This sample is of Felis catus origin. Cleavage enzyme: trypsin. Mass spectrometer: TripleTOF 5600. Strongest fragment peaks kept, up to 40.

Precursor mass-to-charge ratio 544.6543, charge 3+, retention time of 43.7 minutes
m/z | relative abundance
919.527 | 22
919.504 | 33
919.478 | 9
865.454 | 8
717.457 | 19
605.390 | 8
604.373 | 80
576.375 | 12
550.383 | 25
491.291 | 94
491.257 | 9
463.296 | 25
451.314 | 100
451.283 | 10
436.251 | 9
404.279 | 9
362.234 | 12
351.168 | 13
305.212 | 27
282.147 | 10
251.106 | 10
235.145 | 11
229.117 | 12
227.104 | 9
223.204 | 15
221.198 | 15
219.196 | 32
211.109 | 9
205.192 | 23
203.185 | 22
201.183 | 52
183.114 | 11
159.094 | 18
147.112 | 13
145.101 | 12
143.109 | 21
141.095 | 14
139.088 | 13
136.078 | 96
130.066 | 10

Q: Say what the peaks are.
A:
- y1, 451.314
- imm. Y, 136.078
- b1, 491.291
- b2, 604.373
- whole tag, 305.212
- y2, 550.383
- a1, 463.296
- b5, 919.527
- b3, 717.457
- imm. W, 159.094
- a2, 576.375

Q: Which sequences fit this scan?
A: (itraq8)-WLLSDYVK(itraq8)
Estimated confidence: near certain, 99%
Lower-ranked matches: none in contention

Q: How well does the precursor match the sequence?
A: Theoretical m/z 544.6587; mass error -8.2 ppm.

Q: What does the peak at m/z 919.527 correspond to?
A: The peak at m/z 919.527 comes from b5, that is, the first 5 residues (WLLSD), charge 1+.